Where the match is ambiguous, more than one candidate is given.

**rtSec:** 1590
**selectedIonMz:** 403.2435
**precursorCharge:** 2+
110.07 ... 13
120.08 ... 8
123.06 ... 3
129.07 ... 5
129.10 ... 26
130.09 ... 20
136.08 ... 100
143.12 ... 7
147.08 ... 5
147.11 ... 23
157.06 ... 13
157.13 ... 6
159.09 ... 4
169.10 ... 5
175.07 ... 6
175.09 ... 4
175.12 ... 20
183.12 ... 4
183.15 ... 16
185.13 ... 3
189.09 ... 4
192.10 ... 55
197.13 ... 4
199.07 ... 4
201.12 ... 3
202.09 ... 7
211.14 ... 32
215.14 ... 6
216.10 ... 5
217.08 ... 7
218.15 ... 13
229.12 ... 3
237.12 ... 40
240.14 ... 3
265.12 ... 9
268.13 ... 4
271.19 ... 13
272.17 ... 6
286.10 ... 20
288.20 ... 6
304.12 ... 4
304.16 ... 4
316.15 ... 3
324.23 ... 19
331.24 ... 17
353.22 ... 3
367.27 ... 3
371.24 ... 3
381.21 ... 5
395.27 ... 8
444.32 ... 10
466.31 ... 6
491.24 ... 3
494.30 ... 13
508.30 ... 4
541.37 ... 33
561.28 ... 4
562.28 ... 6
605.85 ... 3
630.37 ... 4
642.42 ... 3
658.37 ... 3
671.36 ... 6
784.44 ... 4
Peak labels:
147.11 → y1 +K
218.15 → y2 +A
331.24 → y3 +L
444.32 → y4 +L
541.37 → y5 +P
271.19 → y5^2
642.42 → y6 +T
265.12 → b2 +YT
129.10 → y1-18
130.09 → y1-17
201.12 → y2-17
237.12 → a2
157.13 → internal LA-28
183.15 → internal PL-28
185.13 → internal LA
211.14 → internal PL
324.23 → internal PLL
395.27 → internal PLLA
136.08 → Imm-Y
Possible sequences:
* YTPLLAK, 0.99
PTMs: none
Molecular formula: C39H64N8O10
Theoretical neutral mass: 804.4745 Da
Mass error: -2.6 ppm
Explained intensity: 56%
Measured neutral mass: 804.472 Da

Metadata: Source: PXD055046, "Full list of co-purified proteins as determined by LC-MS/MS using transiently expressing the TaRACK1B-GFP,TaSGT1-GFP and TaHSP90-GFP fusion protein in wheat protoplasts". The sample is from Triticum aestivum. The sample was digested using trypsin. For these spectra the fragmentation method was HCD.